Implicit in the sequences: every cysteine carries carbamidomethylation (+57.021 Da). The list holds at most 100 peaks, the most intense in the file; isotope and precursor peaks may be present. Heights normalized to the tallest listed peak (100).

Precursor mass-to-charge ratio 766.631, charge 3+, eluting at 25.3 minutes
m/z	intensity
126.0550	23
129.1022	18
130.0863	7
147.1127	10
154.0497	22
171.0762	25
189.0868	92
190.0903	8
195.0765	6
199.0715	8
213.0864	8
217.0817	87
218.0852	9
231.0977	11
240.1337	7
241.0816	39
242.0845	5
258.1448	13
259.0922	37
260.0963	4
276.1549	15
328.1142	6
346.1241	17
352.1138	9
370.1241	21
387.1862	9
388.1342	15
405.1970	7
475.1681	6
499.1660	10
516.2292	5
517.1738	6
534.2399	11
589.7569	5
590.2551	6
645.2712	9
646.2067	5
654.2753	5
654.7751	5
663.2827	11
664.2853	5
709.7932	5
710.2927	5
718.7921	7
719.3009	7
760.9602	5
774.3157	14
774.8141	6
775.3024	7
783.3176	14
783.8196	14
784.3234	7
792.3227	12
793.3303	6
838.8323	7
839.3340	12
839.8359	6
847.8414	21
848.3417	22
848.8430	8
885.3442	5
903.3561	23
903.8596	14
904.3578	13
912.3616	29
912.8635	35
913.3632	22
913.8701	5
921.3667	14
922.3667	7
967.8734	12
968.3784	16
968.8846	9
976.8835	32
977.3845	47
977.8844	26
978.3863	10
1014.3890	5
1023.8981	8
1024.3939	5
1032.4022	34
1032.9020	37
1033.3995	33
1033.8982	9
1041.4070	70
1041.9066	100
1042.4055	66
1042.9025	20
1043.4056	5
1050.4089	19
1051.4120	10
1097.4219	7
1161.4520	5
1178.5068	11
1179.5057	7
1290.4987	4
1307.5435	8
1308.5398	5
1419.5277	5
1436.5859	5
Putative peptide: SEEEEEEEEKEEEEEEEK [almost certain]
Mods: none
Calculated mass: 2296.8714 Da
Intensity explained: 86%
Protein: Protein ATP1B4 (ATP1B4, Q9UN42)
Residues: 51-68
Species: Homo sapiens
Observed mass: 2296.871 Da
Stretches of unproven order: S1-E2
Fragment annotation: {"1041.9066": "y16++ isotope", "189.0868": "a2", "217.0817": "b2", "1041.4070": "y16++", "1042.4055": "y16++ 2nd isotope", "977.3845": "y15++ isotope", "241.0816": "int(EE-H2O)", "259.0922": "int(EE)", "912.8635": "y14++ isotope", "1032.4022": "y8-H2O", "1033.3995": "y8-H2O isotope", "976.8835": "y15++", "912.3616": "y14++", "977.8844": "y15++ 2nd isotope", "903.3561": "y7-H2O", "913.3632": "y14++ 2nd isotope", "848.3417": "y13++ isotope", "370.1241": "int(EEE-H2O)", "847.8414": "y13++", "1042.9025": "y16++ 3rd isotope", "1050.4089": "y8", "129.1022": "y1-H2O", "346.1241": "b3", "968.3784": "y15-NH3++", "276.1549": "y2", "388.1342": "int(EEE)", "783.8196": "y12++ isotope", "783.3176": "y12++", "921.3667": "y7", "774.3157": "y6-H2O", "904.3578": "y7-H2O isotope", "258.1448": "y2-H2O", "792.3227": "y6", "967.8734": "y15-H2O++", "839.3340": "y13-NH3++", "1178.5068": "y9", "231.0977": "int(EE-CO)", "534.2399": "y4", "663.2827": "y5", "1051.4120": "y8 isotope", "147.1127": "y1", "978.3863": "y15++ 3rd isotope", "645.2712": "y5-H2O", "218.0852": "b2 isotope", "387.1862": "y3-H2O", "968.8846": "y15-NH3++ isotope", "1307.5435": "y10", "848.8430": "y13++ 2nd isotope", "190.0903": "a2 isotope", "199.0715": "b2-H2O", "1179.5057": "y9 isotope", "784.3234": "y12++ 2nd isotope", "838.8323": "y13-H2O++", "775.3024": "y6-NH3", "1097.4219": "y17-NH3++", "405.1970": "y3", "130.0863": "y1-NH3", "718.7921": "y11++", "922.3667": "y7 isotope", "839.8359": "y13-NH3++ isotope", "517.1738": "int(EEEE)", "793.3303": "y6 isotope", "475.1681": "b4", "328.1142": "b3-H2O", "590.2551": "y9++ isotope", "710.2927": "y11-H2O++ isotope", "913.8701": "y14++ 3rd isotope", "589.7569": "y9++", "664.2853": "y5 isotope", "709.7932": "y11-H2O++", "1308.5398": "y10 isotope", "242.0845": "int(EE-H2O) isotope", "654.7751": "y10++ isotope", "760.9602": "prec-NH3+++", "654.2753": "y10++", "516.2292": "y4-H2O", "1436.5859": "y11", "260.0963": "int(EE) isotope"}

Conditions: The biological source of the sample is Homo sapiens. For digestion, trypsin was used. The fragments were produced by HCD.